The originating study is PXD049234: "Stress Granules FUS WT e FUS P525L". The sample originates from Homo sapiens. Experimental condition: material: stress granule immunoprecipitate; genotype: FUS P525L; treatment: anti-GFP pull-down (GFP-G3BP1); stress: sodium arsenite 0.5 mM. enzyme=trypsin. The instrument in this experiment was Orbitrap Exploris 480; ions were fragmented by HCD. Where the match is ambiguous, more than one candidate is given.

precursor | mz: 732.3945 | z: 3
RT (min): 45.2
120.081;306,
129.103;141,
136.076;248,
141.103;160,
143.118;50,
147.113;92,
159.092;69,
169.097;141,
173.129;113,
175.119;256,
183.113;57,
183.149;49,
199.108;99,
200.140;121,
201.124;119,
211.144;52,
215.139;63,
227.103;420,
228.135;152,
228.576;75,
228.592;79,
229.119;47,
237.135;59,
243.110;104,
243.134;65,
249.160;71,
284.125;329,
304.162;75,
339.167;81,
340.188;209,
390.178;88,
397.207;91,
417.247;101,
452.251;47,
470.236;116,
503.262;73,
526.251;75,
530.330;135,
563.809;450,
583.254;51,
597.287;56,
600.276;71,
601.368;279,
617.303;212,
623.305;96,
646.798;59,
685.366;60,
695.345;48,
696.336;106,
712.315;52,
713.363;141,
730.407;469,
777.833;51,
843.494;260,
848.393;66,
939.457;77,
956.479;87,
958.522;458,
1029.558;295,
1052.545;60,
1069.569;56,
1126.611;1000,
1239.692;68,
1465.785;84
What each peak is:
175.119 y1 +R
304.162 y2 +E
417.247 y3 +L
530.330 y4 +I
601.368 y5 +A
730.407 y6 +E
843.494 y7 +L
958.522 y8 +D
1029.558 y9 +A
1126.611 y10 +P
563.809 y10²⁺
1239.692 y11 +L
228.135 b2 +NL
470.236 b4 +NQ
617.303 b5 +F
956.479 b8 +LPE
1069.569 b9 +L
600.276 b5-NH3
713.363 b6-NH3
939.457 b8-NH3
1052.545 b9-NH3
200.140 a2
141.103 internal PA-CO
169.097 internal PA
183.149 internal LP-CO
199.108 internal PE-CO
201.124 internal DL-CO
211.144 internal LP
215.139 internal EL-CO
227.103 internal PE
229.119 internal DL
243.110 internal NQ
243.134 internal EL
284.125 internal PAD
340.188 internal LPE
390.178 internal NQF
397.207 internal LPAD
503.262 internal LNQF
526.251 internal PADLE
597.287 internal PADLEA
623.305 internal PELPAD
120.081 Imm-F
Ranking:
- NLNQFLPELPADLEAILER (99%)
Elemental formula: C99H159N25O31
Precursor mass error: -0.8 ppm
Intensity explained: 81%
From protein: Centriolin (CNTRL, Q7Z7A1)
Neutral mass: 2194.162 Da